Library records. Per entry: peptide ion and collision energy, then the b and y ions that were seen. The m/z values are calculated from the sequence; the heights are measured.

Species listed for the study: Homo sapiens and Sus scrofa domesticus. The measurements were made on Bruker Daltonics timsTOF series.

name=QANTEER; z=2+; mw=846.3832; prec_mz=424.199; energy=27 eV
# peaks
peak 415.194 / 100 = b4
peak 648.295 / 99 = y5
peak 719.332 / 86 = y6
peak 433.204 / 75 = y3
peak 314.146 / 61 = b3
peak 544.236 / 45 = b5
END

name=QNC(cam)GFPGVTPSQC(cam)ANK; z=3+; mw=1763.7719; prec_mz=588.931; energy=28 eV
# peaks
peak 804.367 / 100 = y7
peak 402.687 / 53 = y7²⁺
peak 761.304 / 47 = b7
peak 707.314 / 34 = y6
peak 607.229 / 34 = b5
peak 905.415 / 30 = y8
peak 453.211 / 28 = y8²⁺
peak 860.372 / 28 = b8
peak 460.161 / 24 = b4
peak 620.282 / 12 = y5
END

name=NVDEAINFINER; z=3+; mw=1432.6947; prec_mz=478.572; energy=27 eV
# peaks
peak 792.400 / 100 = y6
peak 418.204 / 82 = y3
peak 531.289 / 77 = y4
peak 678.357 / 58 = y5
peak 529.225 / 42 = b5
peak 642.309 / 41 = b6
peak 458.188 / 36 = b4
peak 756.352 / 31 = b7
peak 976.521 / 18 = y8
peak 329.146 / 10 = b3
peak 905.484 / 9 = y7
END

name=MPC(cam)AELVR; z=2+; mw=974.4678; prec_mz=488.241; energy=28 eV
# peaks
peak 747.382 / 100 = y6
peak 587.351 / 81 = y5
peak 516.314 / 43 = y4
peak 387.271 / 42 = y3
peak 844.435 / 35 = y7
peak 389.131 / 16 = b3
END

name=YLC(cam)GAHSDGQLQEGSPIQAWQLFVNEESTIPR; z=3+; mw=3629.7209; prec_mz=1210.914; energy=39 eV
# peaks
peak 945.464 / 100 = y8
peak 1044.532 / 84 = y9
peak 486.303 / 75 = y4
peak 1014.531 / 74 = y17²⁺
peak 971.442 / 69 = b18²⁺
peak 702.378 / 66 = y6
peak 573.336 / 62 = y5
peak 1006.960 / 47 = b19²⁺
peak 272.172 / 33 = y2
peak 1304.684 / 14 = y11
END